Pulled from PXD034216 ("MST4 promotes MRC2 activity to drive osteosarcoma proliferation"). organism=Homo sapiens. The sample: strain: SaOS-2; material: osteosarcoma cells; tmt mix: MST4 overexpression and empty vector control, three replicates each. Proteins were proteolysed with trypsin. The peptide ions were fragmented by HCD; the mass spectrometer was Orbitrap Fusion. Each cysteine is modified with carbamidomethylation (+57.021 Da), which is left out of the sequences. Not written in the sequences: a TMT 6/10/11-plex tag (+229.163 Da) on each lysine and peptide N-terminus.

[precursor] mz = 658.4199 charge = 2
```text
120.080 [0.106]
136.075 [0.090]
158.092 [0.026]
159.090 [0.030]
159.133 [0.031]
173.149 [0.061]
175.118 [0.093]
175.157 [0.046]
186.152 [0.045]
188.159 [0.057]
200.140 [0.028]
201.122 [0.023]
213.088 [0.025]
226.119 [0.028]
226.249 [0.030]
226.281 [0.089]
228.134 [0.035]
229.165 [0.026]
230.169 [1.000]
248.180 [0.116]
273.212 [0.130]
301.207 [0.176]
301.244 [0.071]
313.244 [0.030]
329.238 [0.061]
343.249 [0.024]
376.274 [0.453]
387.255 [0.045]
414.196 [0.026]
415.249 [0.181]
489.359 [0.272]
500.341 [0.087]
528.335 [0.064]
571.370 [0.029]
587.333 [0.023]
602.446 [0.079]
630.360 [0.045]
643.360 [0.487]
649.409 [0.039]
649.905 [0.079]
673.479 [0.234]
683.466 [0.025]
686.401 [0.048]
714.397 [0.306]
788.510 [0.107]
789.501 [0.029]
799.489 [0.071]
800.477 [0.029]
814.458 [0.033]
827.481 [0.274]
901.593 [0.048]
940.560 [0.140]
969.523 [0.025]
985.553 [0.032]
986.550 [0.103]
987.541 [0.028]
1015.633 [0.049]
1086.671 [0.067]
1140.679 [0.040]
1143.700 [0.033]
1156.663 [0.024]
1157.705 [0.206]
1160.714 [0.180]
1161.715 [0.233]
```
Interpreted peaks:
376.274,y1 +K
489.359,y2 +I
602.446,y3 +I
673.479,y4 +A
788.510,y5 +D
901.593,y6 +L
1015.633,y7 +N
301.207,b1 +A
415.249,b2 +N
528.335,b3 +L
643.360,b4 +D
714.397,b5 +A
827.481,b6 +I
940.560,b7 +I
273.212,a1
387.255,a2
500.341,a3
686.401,a5
799.489,a6
649.409,precursor-H2O²⁺
649.905,precursor-NH3²⁺
200.140,int NL-CO
228.134,int NL
414.196,int NLDA
230.169,whole tag
Interpretation: ANLDAIIK
Assignment confidence: 0.99
Matched intensity: 66%
Source protein: Ras GTPase-activating-like protein IQGAP3 (IQGAP3, Q86VI3)
Taxon: Homo sapiens